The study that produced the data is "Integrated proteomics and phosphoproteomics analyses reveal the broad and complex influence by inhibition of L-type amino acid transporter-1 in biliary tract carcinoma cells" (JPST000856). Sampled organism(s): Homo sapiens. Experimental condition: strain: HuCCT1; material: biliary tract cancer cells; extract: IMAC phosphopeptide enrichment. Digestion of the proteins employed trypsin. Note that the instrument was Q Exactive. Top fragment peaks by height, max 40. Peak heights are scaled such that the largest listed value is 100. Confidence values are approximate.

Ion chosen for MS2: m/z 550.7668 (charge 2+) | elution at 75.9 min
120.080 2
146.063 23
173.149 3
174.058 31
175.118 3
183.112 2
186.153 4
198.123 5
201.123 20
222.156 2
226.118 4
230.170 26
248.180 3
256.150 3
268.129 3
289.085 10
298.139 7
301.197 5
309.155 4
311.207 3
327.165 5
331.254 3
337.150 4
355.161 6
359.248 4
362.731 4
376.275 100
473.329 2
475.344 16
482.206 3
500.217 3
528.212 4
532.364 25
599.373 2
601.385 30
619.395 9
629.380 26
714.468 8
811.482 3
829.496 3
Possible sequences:
#1 (+42.01)-MDLS(+79.97)GVK(+229.16) [0.50]
#2 (+42.01)-MDIS(+79.97)GVK(+229.16) [0.50]
The I/L forms fit the peaks equally well.
Interpreted peaks for the first candidate: 376.275 y1 +K(+229.16), 475.344 y2 +V, 532.364 y3 +G, 174.058 b1 +(+42.01)-M, 289.085 b2 +D, 359.248 y1-NH3, 601.385 y4-H3PO4, 301.197 y4-H3PO4^2+, 714.468 y5-H3PO4, 829.496 y6-H3PO4, 528.212 b5-H3PO4, 146.063 a1, 230.170 cleaved tag